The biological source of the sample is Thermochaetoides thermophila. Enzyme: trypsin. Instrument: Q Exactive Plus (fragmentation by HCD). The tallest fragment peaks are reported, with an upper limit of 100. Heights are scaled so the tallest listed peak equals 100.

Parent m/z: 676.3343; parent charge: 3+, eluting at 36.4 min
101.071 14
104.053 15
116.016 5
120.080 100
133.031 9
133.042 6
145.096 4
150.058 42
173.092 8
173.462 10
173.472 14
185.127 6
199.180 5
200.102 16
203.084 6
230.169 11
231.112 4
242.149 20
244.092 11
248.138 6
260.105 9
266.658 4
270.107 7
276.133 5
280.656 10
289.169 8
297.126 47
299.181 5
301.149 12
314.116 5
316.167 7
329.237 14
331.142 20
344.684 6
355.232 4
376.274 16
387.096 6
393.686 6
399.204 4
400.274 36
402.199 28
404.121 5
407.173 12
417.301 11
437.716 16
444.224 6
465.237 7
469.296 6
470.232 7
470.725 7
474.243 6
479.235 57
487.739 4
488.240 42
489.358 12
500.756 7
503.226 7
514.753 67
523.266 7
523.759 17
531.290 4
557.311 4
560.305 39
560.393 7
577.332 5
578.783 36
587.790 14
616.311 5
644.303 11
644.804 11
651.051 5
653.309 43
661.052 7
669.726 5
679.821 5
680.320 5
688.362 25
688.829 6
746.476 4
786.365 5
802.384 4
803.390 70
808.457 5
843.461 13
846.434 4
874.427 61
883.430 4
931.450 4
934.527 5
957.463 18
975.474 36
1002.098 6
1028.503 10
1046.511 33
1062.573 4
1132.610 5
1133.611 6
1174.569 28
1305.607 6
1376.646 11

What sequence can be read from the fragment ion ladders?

The neutral mass calculated from the precursor m/z 676.3343 and charge 3+ is 2025.981 Da.

b-ion ladder, read starting at the N-terminus, from a single proton (1.007):
b1 329.237: +328.230 = V with the terminal +229.16
b2 400.274: +71.037 = A
b3 560.305: +160.031 = C(+57.02)
b4 688.362: +128.057 = Q
b5 803.390: +115.028 = D
b6 874.427: +71.037 = A
b7 975.474: +101.047 = T
b8 1046.511: +71.037 = A
b9 1174.569: +128.058 = Q
b10 1305.607: +131.038 = M
b11 1376.646: +71.039 = A
The last b ion falls 632.33 short of MH+ minus water, which corresponds to an unassigned stretch

Sequence with mass gaps: [TMT6plex]-VAC[Carbamidomethyl]QDATAQMA[632.33].

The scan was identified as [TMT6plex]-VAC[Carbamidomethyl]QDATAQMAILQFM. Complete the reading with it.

ILQFM weighs 632.336, for the gap of 632.33.
Calculated mass 2025.989 Da; observed 2025.981 Da.

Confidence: 0.99
Assigned peaks: y1 at 150.058, y2 at 297.126, b1 at 329.237, b2 at 400.274, b3 at 560.305, b4 at 688.362, b5 at 803.390, b6 at 874.427, b7 at 975.474, b8 at 1046.511, b9 at 1174.569, b10 at 1305.607, b11 at 1376.646, y3-H2O at 407.173, b5-NH3 at 786.365, b7-H2O at 957.463, b8-H2O at 1028.503, a6 at 846.434, AT-CO internal at 145.096, AT internal at 173.092, AI internal at 185.127, AQ internal at 200.102, MA internal at 203.084, LQ internal at 242.149, QD internal at 244.092, QF-CO internal at 248.138, QM internal at 260.105, QF internal at 276.133, TAQ internal at 301.149, MAI internal at 316.167, AQM internal at 331.142, ILQ internal at 355.232, C[Carbamidomethyl]QD internal at 404.121, QMAI internal at 444.224, imm(Q) at 101.071, imm(M) at 104.053, imm(F) at 120.080, imm(C(cam)) at 133.042, cleaved tag at 230.169